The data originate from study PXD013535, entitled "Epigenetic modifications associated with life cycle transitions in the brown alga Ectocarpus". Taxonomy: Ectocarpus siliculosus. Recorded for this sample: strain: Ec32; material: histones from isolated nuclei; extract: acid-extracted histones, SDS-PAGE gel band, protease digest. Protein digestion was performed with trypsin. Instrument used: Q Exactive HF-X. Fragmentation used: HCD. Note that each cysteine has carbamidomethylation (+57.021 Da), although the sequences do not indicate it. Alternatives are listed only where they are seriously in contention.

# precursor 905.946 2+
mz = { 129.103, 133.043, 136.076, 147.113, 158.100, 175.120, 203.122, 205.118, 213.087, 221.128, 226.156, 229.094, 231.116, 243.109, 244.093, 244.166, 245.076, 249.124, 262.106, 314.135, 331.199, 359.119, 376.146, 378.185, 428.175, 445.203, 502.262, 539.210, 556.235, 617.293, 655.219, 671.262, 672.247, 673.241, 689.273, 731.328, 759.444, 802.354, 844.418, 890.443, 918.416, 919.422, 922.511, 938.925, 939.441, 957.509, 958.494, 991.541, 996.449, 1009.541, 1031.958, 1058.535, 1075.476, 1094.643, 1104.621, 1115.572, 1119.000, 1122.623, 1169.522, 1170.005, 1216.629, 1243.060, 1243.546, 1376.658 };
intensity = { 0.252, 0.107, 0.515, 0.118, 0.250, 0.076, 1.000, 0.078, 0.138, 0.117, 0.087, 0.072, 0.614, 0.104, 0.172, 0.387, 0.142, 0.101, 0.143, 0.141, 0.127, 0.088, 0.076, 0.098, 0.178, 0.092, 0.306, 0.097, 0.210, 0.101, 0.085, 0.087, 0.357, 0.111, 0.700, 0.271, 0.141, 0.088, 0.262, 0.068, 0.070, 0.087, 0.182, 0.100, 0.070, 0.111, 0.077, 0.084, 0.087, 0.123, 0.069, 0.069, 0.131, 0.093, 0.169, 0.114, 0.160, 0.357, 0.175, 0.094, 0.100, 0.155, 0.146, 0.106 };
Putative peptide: KLEQFLYSLPDTNQD - fairly high
Mods: none | Molecular formula: C81H123N19O28 | Theoretical neutral mass: 1809.8785 Da | Explained intensity: 34% | Protein: EF-hand domain-containing protein (Esi_0060_0090, D8LQT7) | Residues: 159-173 | Neutral mass: 1809.877 Da | Peptide ends: one end was not made by the enzyme | Residues the ladder does not order: K1-L6, P10-T12, Q14-D15
Labelled peaks: 689.273 y6, 136.076 imm(Y), 1122.623 b9, 672.247 y6-NH3, 556.235 internal PDTNQ, 922.511 b7, 244.093 y2-H2O, 1104.621 b9-H2O, 262.106 y2, 245.076 y2-NH3, 759.444 b6, 314.135 internal PDT, 1009.541 b8, 802.354 y7, 359.119 y3-NH3, 671.262 y6-H2O, 991.541 b8-H2O, 376.146 y3